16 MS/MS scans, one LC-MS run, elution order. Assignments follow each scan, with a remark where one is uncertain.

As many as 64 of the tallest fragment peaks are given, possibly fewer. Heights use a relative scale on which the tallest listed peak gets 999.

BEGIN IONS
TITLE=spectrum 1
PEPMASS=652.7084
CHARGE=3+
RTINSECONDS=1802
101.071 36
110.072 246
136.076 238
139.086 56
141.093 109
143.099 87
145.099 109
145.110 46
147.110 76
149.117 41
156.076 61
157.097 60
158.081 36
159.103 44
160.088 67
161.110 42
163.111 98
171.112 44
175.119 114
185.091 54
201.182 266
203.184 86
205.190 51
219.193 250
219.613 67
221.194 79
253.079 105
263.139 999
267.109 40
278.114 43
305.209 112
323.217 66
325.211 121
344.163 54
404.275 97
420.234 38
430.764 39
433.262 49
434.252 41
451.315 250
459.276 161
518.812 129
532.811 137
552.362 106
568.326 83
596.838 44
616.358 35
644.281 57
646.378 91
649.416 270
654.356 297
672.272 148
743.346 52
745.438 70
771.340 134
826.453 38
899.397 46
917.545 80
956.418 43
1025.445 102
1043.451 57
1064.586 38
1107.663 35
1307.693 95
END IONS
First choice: (itraq8)-RVNVSGFAGDPTK(itraq8) (prob. 0.99)
Theoretical neutral mass: 1955.1050 Da | Source protein: Putative filamin-A isoform X3 (C7M84_021887, A0A423U897) | Protein positions: 224-236 | Cleavage: one end was not made by the enzyme
Peaks accounted for:
* 305.209 = tag ion
* 325.211 = y3++
* 430.764 = b5++
* 451.315 = y1
* 459.276 = b6++
* 532.811 = b7++
* 552.362 = y2
* 568.326 = b8++
* 596.838 = b9++
* 649.416 = y3
* 654.356 = b10++
* 917.545 = b6
* 1307.693 = b10

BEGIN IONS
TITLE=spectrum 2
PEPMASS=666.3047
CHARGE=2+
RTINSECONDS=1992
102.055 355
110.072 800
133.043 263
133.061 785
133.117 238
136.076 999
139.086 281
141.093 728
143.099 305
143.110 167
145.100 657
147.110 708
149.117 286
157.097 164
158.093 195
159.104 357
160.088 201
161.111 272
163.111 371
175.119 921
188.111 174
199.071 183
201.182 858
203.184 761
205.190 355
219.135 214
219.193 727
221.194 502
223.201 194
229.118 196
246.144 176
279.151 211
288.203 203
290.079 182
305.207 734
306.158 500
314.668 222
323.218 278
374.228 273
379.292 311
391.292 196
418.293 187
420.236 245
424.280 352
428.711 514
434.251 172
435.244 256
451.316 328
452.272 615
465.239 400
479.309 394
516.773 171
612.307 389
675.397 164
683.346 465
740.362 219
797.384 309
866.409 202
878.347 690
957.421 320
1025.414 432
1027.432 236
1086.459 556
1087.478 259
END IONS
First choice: (itraq8)-C(cam)FAGGC(cam)ELN (prob. 0.99)
Theoretical neutral mass: 1330.5953 Da | Source protein: Putative granulins-like isoform X3 (C7M84_005208, A0A3R7P5Q2) | Protein positions: 370-378 | Cleavage: one end was not made by the enzyme
Peaks accounted for:
* 102.055 = E immonium
* 133.043 = C(cam) immonium
* 133.061 = y1
* 229.118 = y2-NH3
* 246.144 = y2
* 465.239 = b1
* 612.307 = b2
* 683.346 = b3
* 740.362 = b4
* 797.384 = b5
* 957.421 = b6
* 1086.459 = b7

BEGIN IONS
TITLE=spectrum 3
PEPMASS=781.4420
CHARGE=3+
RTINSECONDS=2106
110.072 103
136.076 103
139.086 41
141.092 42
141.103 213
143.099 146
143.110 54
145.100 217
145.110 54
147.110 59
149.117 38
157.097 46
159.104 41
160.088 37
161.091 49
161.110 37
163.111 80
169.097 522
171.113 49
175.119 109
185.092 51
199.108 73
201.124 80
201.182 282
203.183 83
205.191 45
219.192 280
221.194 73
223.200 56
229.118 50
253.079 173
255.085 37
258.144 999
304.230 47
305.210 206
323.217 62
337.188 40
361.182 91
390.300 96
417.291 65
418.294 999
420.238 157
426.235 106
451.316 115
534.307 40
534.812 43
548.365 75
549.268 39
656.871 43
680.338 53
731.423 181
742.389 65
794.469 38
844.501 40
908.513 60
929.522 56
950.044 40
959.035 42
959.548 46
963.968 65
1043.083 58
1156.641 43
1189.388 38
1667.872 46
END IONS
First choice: (itraq8)-LPSEPTPEK(itraq8)VETPAPAA (prob. 0.99)
Theoretical neutral mass: 2341.2991 Da | Source protein: Uncharacterized protein (C7M84_001080, A0A3R7PAK4) | Protein positions: 629-645 | Cleavage: one end was not made by the enzyme
Peaks accounted for:
* 161.091 = y2
* 258.144 = y3
* 305.210 = tag ion
* 337.188 = internal PAPA
* 390.300 = a1
* 418.294 = b1
* 426.235 = y5
* 731.423 = b4
* 794.469 = b9++
* 908.513 = b11++
* 929.522 = b6
* 950.044 = b12-H2O++
* 959.035 = b12++
* 1043.083 = b14++

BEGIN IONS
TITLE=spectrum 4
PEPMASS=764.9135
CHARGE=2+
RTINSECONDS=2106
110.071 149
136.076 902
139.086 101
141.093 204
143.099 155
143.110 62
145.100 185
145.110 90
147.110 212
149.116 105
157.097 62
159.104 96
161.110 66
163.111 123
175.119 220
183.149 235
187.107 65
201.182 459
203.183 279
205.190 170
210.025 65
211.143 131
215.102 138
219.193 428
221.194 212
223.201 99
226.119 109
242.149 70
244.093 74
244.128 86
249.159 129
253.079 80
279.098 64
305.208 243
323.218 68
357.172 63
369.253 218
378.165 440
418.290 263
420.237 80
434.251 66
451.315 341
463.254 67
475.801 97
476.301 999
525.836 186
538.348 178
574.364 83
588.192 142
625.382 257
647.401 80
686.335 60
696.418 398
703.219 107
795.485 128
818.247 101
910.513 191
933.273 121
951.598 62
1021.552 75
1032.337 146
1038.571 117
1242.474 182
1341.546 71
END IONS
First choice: VDYIQDVASSK(itraq8) (prob. 0.99)
Theoretical neutral mass: 1527.8087 Da
Peaks accounted for:
* 136.076 = Y immonium
* 187.107 = a2
* 215.102 = b2
* 378.165 = b3
* 451.315 = y1
* 538.348 = y2
* 625.382 = y3
* 696.418 = y4
* 795.485 = y5
* 910.513 = y6
* 1021.552 = y7-NH3
* 1038.571 = y7

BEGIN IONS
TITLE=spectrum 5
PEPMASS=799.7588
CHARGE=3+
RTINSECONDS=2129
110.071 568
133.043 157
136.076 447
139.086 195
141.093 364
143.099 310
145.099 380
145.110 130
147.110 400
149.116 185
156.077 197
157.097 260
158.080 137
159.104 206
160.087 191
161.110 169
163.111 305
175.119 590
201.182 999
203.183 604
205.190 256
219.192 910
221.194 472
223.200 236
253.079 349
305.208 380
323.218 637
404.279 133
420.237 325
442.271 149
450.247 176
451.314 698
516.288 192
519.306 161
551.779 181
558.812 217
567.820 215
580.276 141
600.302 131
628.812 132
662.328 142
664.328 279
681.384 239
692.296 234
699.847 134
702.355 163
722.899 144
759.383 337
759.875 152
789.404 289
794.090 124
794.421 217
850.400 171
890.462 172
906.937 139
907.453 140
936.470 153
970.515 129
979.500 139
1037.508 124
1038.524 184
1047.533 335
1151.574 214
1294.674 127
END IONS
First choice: (itraq8)-REDGQPDGPAAFTEGLK(itraq8) via the M+1 peak (prob. 0.65)
Peaks accounted for:
* 451.314 = y1
* 551.779 = b7++
* 580.276 = b8++
* 628.812 = b9++
* 664.328 = b10++
* 699.847 = b11++
* 890.462 = b5

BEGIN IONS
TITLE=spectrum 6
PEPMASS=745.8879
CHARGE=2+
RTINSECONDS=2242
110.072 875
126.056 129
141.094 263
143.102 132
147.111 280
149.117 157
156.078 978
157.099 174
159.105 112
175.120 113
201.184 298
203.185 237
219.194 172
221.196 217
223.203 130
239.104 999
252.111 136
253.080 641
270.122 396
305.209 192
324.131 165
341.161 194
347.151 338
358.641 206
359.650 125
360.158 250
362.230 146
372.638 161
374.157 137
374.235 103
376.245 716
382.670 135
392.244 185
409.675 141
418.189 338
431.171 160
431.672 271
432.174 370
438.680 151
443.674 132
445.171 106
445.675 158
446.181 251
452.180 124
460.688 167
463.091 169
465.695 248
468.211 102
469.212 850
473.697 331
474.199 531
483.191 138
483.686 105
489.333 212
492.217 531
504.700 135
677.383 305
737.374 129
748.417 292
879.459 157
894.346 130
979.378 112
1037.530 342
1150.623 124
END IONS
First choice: (itraq8)-SLGDAMTGIANH (prob. 0.99)
Theoretical neutral mass: 1489.7502 Da | Source protein: Talin-1 (C7M84_017128, A0A423SL60) | Protein positions: 1119-1130 | Cleavage: one end was not made by the enzyme
Peaks accounted for:
* 110.072 = H immonium
* 156.078 = y1
* 252.111 = y2-H2O
* 270.122 = y2
* 324.131 = y3-NH3
* 341.161 = y3
* 392.244 = b1
* 677.383 = b4
* 737.374 = precursor-NH3++
* 748.417 = b5
* 879.459 = b6
* 1037.530 = b8
* 1150.623 = b9

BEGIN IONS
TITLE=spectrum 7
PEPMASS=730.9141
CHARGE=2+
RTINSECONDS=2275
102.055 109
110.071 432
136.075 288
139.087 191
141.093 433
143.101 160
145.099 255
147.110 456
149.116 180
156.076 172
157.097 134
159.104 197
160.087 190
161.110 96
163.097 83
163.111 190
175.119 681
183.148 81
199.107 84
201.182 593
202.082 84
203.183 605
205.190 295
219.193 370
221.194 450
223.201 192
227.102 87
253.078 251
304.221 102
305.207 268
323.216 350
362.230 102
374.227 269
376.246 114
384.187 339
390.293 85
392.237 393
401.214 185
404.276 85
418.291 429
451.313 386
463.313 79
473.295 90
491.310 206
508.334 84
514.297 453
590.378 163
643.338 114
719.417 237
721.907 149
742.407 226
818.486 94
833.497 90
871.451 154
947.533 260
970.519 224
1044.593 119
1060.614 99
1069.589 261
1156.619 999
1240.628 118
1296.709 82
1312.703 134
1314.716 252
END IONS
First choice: (itraq8)-SVVEVELPER (prob. 0.99)
Theoretical neutral mass: 1459.8189 Da | Source protein: Neural-cadherin (C7M84_013360, A0A3R7PEK9) | Protein positions: 946-955 | Cleavage: one end was not made by the enzyme
Peaks accounted for:
* 102.055 = E immonium
* 175.119 = y1
* 384.187 = y3-NH3
* 392.237 = b1
* 401.214 = y3
* 463.313 = a2
* 473.295 = b2-H2O
* 491.310 = b2
* 514.297 = y4
* 590.378 = b3
* 643.338 = y5
* 719.417 = b4
* 721.907 = precursor-H2O++
* 742.407 = y6
* 818.486 = b5
* 871.451 = y7
* 947.533 = b6
* 970.519 = y8
* 1060.614 = b7
* 1069.589 = y9

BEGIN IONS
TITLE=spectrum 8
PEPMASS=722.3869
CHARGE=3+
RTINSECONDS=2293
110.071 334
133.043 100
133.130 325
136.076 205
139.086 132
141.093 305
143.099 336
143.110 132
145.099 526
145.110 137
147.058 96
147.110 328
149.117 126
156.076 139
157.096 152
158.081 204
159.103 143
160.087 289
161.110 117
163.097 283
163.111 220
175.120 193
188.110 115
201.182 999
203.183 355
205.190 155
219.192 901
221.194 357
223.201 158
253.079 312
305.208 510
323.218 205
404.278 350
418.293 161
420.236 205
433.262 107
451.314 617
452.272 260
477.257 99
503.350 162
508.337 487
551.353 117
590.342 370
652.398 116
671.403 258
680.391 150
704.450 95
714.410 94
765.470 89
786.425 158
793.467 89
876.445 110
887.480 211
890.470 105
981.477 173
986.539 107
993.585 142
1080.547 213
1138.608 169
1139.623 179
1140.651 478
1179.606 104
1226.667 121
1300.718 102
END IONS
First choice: (itraq8)-VVGC(cam)SC(pam)VVVTDYGK(itraq8) (prob. 0.70)
Peaks accounted for:
* 133.043 = C(cam) immonium
* 136.076 = Y immonium
* 404.278 = b1
* 451.314 = y1
* 503.350 = b2
* 508.337 = y2
* 671.403 = y3
* 786.425 = y4
* 887.480 = y5
* 981.477 = b6
* 986.539 = y6
* 1080.547 = b7
* 1179.606 = b8

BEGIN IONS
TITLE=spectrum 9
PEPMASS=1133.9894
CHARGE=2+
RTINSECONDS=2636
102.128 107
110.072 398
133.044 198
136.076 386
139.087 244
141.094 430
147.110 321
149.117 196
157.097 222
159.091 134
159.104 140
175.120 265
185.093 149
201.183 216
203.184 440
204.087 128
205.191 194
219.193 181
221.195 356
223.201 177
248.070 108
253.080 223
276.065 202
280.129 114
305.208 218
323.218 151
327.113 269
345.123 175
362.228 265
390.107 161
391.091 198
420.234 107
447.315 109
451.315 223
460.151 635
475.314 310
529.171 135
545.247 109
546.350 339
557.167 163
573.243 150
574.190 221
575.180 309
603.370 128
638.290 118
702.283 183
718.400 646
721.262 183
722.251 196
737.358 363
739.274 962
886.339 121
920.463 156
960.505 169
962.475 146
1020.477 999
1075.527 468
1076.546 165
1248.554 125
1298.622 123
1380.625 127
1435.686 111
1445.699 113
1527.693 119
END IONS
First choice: YSAGGHEMWLDPADVGENYR (prob. 0.70)
Peaks accounted for:
* 110.072 = H immonium
* 136.076 = Y immonium
* 159.091 = W immonium
* 175.120 = y1
* 545.247 = a6
* 573.243 = b6
* 638.290 = y5
* 702.283 = b7
* 737.358 = y6
* 1020.477 = y9

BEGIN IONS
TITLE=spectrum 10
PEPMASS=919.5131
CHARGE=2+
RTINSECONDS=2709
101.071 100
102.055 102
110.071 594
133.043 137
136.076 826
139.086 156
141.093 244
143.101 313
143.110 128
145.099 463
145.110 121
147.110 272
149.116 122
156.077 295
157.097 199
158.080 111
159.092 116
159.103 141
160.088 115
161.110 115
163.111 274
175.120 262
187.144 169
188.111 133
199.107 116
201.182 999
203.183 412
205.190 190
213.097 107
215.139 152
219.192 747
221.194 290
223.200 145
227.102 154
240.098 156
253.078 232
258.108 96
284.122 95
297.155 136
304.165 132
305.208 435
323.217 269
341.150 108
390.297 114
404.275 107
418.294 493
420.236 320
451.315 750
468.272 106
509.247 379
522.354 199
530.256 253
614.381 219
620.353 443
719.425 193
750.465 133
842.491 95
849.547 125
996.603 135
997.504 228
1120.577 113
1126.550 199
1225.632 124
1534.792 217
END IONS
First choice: TLEQQELFVEVAK(itraq8) (prob. 0.80)
Peaks accounted for:
* 101.071 = Q immonium
* 102.055 = E immonium
* 187.144 = a2
* 215.139 = b2
* 451.315 = y1
* 522.354 = y2
* 750.465 = y4
* 996.603 = y6

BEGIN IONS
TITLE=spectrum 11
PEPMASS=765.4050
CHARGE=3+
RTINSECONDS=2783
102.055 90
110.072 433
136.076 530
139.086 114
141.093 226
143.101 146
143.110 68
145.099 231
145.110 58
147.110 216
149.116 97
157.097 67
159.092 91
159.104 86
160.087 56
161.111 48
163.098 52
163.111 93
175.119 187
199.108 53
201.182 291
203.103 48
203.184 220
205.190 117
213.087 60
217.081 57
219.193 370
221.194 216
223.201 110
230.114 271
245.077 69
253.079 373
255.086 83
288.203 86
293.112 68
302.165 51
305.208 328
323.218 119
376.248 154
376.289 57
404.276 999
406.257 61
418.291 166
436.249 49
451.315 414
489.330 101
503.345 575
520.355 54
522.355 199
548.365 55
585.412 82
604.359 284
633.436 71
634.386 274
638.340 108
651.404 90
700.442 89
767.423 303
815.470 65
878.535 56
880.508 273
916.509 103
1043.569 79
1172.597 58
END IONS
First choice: (itraq8)-AIDYLYEN(deam)ELNEAK(itraq8) (prob. 0.60) / (itraq8)-AIDYLYENELNEAK(itraq8) via the M+1 peak (prob. 0.20) / (itraq8)-AIDYLYENELN(deam)EAK(itraq8) (prob. 0.15)
Peaks accounted for (top candidate):
* 102.055 = E immonium
* 136.076 = Y immonium
* 376.248 = b1
* 451.315 = y1
* 489.330 = b2
* 522.355 = y2
* 604.359 = b3
* 651.404 = y3
* 767.423 = b4
* 878.535 = y5
* 880.508 = b5
* 1043.569 = b6
* 1172.597 = b7

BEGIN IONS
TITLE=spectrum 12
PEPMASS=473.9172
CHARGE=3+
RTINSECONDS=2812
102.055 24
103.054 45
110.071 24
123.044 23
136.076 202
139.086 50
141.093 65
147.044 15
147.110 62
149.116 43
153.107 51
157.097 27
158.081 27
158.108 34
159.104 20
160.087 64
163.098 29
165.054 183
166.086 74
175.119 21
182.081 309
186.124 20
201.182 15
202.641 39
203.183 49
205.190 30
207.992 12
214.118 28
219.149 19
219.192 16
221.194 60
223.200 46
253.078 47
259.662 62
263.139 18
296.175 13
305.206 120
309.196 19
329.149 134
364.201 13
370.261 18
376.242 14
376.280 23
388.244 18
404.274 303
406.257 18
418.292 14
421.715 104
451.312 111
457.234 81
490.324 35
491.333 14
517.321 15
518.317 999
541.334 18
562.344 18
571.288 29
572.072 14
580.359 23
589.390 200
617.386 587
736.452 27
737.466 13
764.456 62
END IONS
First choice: (itraq8)-VHGEDAIDIF (prob. 0.85)
Theoretical neutral mass: 1418.7348 Da | Source protein: Protein containing Polysaccharide lyase family 8, central (C7M84_023750, A0A423U2Y7) | Protein positions: 453-462 | Cleavage: one end was not made by the enzyme
Peaks accounted for:
* 102.055 = E immonium
* 110.071 = H immonium
* 166.086 = y1
* 364.201 = b4++
* 376.280 = a1
* 404.274 = b1
* 421.715 = b5++
* 457.234 = b6++
* 541.334 = b2
* 571.288 = b8++

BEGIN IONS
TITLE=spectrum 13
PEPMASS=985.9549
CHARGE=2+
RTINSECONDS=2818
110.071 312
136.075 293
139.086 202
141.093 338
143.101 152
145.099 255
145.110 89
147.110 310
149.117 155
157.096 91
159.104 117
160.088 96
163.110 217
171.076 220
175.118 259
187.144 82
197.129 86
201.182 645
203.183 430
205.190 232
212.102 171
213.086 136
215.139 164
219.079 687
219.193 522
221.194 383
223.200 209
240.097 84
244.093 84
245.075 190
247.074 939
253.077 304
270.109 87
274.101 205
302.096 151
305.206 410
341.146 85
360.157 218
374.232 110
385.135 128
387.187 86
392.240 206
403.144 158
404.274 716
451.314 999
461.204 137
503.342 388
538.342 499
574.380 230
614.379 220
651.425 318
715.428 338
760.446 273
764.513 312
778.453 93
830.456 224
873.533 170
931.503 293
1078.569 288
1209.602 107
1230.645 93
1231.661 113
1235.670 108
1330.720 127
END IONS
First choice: DMLTGDEMFTDTYK(itraq8) (prob. 0.99)
Theoretical neutral mass: 1969.8956 Da
Peaks accounted for:
* 136.075 = Y immonium
* 219.079 = a2
* 247.074 = b2
* 274.101 = internal TGD
* 302.096 = internal GDE
* 360.157 = b3
* 387.187 = internal LTGD
* 403.144 = internal TGDE
* 451.314 = y1
* 461.204 = b4
* 614.379 = y2
* 715.428 = y3
* 830.456 = y4
* 931.503 = y5
* 1078.569 = y6
* 1209.602 = y7

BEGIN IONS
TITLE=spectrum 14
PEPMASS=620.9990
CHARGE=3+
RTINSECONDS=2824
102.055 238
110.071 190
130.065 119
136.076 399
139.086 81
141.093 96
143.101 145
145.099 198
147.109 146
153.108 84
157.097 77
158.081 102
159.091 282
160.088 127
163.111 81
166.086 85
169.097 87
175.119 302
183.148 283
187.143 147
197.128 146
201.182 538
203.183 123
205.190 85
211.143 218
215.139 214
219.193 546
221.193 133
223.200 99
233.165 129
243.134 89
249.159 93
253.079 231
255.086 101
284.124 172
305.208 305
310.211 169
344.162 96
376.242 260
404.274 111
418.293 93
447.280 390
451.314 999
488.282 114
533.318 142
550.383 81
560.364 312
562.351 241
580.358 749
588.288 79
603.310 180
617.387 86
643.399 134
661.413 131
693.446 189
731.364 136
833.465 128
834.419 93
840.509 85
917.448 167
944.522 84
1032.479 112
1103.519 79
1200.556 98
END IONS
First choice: (itraq8)-AALTPADWQDLAER (prob. 0.99)
Theoretical neutral mass: 1859.9684 Da | Source protein: Sphingomyelin phosphodiesterase (C7M84_010763, A0A423T323) | Protein positions: 540-553 | Cleavage: one end was not made by the enzyme
Peaks accounted for:
* 102.055 = E immonium
* 159.091 = W immonium
* 175.119 = y1
* 284.124 = internal PAD
* 376.242 = b1
* 447.280 = b2
* 488.282 = y4
* 560.364 = b3
* 603.310 = y5
* 643.399 = b4-H2O
* 661.413 = b4
* 731.364 = y6
* 917.448 = y7
* 944.522 = b7
* 1032.479 = y8
* 1103.519 = y9
* 1200.556 = y10

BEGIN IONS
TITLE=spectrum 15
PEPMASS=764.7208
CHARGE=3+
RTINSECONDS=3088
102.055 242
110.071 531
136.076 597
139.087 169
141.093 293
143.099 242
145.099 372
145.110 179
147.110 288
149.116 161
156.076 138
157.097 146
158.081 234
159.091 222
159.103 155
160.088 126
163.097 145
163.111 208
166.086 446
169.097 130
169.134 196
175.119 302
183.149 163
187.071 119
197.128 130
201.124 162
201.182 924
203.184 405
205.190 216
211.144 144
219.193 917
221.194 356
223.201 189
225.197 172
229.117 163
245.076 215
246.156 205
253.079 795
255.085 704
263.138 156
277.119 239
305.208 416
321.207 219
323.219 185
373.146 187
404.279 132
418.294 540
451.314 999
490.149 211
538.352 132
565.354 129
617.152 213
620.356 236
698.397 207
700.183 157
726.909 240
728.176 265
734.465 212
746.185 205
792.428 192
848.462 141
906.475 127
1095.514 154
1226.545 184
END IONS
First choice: (itraq8)-LSDIDK(itraq8)DGMLDADEF (prob. 0.90)
Theoretical neutral mass: 2291.1453 Da | Source protein: EH domain-containing protein 1 (C7M84_003308, A0A3R7N5R2) | Protein positions: 466-480 | Cleavage: one end was not made by the enzyme
Peaks accounted for:
* 102.055 = E immonium
* 166.086 = y1
* 277.119 = y2-H2O
* 305.208 = tag ion
* 418.294 = b1
* 620.356 = b3
* 698.397 = b7++
* 726.909 = b8++
* 792.428 = b9++
* 848.462 = b5
* 906.475 = b11++

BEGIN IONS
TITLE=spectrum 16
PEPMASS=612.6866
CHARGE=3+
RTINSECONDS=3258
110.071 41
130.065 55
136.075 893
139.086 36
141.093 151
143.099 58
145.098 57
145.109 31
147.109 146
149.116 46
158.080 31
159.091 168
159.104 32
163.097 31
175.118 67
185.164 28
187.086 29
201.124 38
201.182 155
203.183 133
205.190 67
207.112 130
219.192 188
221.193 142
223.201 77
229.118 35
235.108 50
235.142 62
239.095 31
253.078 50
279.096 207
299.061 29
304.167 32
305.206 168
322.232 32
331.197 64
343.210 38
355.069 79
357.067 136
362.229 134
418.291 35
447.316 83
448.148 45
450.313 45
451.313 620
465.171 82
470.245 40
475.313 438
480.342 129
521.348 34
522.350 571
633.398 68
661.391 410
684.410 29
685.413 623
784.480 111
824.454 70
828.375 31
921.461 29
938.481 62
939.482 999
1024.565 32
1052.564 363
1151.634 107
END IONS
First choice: (itraq8)-GLWYDLVYAK(itraq8) (prob. 0.99)
Theoretical neutral mass: 1835.0443 Da | Cleavage: one end was not made by the enzyme
Peaks accounted for:
* 136.075 = Y immonium
* 159.091 = W immonium
* 229.118 = internal DL
* 279.096 = internal YD
* 343.210 = y3++
* 362.229 = b1
* 447.316 = a2
* 451.313 = y1
* 465.171 = internal WYD
* 475.313 = b2
* 522.350 = y2
* 633.398 = a3
* 661.391 = b3
* 685.413 = y3
* 784.480 = y4
* 824.454 = b4
* 921.461 = b5-H2O
* 939.482 = b5
* 1024.565 = a6
* 1052.564 = b6
* 1151.634 = b7

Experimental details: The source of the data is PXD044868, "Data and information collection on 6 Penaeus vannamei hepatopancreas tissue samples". The specimen is from Penaeus vannamei. The digesting enzyme was trypsin. For these measurements the instrument was Q Exactive HF.